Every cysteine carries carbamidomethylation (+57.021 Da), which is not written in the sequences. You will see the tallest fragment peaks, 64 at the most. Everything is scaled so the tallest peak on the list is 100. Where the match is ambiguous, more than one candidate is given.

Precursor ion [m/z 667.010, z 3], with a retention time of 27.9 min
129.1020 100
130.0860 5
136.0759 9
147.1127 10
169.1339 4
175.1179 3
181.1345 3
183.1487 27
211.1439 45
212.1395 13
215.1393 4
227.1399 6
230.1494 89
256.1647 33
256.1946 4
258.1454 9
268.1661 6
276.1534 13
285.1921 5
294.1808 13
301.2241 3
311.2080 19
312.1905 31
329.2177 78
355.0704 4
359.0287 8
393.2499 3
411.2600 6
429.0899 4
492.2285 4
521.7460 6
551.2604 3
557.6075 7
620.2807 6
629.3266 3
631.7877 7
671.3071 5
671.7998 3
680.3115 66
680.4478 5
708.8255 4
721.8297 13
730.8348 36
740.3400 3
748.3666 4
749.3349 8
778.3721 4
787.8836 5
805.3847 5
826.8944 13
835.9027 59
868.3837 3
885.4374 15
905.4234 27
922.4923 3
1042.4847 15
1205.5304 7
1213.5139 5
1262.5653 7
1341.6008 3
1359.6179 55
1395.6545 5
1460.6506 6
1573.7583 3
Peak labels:
y1-H2O 129.1020
y1-NH3 130.0860
immonium Y 136.0759
y1 147.1127
PL-CO internal 183.1487
PL internal 211.1439
b2-H2O 212.1395
LT internal 215.1393
b2 230.1494
y2-H2O 258.1454
y2 276.1534
a3 301.2241
b3-H2O 311.2080
b3-NH3 312.1905
b3 329.2177
VPLT internal 411.2600
y4 492.2285
y9 2+ 521.7460
y15 3+ 557.6075
y5 620.2807
PLTPGY internal 629.3266
y11 2+ 631.7877
y12-H2O 2+ 671.3071
y12-NH3 2+ 671.7998
y12 2+ 680.3115
y13-H2O 2+ 721.8297
y13 2+ 730.8348
y6 749.3349
y14-H2O 2+ 778.3721
y15-H2O 2+ 826.8944
y15 2+ 835.9027
y16 2+ 885.4374
y8 905.4234
y9 1042.4847
y10 1205.5304
y11 1262.5653
y12-H2O 1341.6008
y12 1359.6179
y13 1460.6506
y14 1573.7583
Candidates, best first:
1. TKVPLTPGYHGVEQSEEK: secure, 99%
Modifications: none; Chemical formula: C88H139N23O30; Matched intensity: 86%; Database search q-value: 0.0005; Residues whose order the peaks leave open: T1-K2, G11-V12, S15-E16

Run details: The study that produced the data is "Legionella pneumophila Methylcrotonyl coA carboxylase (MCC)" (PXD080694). Organisms in this study: Legionella pneumophila subsp. pneumophila and Legionella pneumophila subsp. pneumophila str. Philadelphia 1. Recorded for this sample: strain: Philadelphia 1 (ATCC 33152); extract: StrepXT affinity purification, SDS-PAGE gel band. The digestion used trypsin. Instrument = Orbitrap Exploris 240.